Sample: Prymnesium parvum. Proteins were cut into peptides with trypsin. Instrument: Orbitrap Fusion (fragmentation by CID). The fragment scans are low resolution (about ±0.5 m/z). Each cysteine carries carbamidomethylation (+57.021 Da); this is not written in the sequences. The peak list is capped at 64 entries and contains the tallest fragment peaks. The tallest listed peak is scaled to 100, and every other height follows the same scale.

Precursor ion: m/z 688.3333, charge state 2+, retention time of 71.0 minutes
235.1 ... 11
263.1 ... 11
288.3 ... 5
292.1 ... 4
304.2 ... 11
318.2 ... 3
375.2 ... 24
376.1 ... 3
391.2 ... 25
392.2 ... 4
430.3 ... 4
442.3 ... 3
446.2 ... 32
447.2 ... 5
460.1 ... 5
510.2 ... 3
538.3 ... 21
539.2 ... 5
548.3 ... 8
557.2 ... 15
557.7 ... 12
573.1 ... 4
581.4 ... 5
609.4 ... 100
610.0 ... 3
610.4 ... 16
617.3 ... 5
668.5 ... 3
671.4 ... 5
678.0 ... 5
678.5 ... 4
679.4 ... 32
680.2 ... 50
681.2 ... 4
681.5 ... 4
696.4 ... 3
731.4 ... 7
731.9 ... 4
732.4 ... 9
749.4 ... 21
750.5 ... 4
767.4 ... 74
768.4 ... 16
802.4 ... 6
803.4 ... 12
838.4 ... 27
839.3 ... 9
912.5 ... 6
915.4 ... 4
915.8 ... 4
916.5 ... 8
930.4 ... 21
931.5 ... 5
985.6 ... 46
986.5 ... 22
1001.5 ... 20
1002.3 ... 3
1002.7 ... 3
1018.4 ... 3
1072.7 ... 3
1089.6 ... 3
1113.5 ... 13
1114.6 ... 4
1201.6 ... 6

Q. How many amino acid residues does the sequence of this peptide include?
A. 12 residues long.

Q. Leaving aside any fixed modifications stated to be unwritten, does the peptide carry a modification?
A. No, there is none to report.

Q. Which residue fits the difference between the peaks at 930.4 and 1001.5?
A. The distance between the peaks is 71.1, which fits the residue mass of alanine (A), 71.0.

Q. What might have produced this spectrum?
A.
* VYQFASAYAAER [99%]

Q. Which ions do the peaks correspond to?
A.
mz,ion
304.2,y2 +ER
375.2,y3 +A
446.2,y4 +A
767.4,y7 +SAY
838.4,y8 +A
985.6,y9 +F
1113.5,y10 +Q
557.2,y10 2+
263.1,b2 +VY
391.2,b3 +Q
538.3,b4 +F
696.4,b6 +AS
930.4,b8 +AY
1001.5,b9 +A
1072.7,b10 +A
1201.6,b11 +E
548.3,y10-H2O 2+
678.5,b6-H2O
912.5,b8-H2O
235.1,a2
510.2,a4
581.4,a5
609.4,y5 or b5
749.4,b7-H2O or y7-H2O
679.4,precursor-H2O 2+
376.1,y3 isotope
392.2,b3 isotope
447.2,y4 isotope
539.2,b4 isotope
768.4,y7 isotope
839.3,y8 isotope
931.5,b8 isotope
986.5,y9 isotope
1002.3,b9 isotope
1114.6,y10 isotope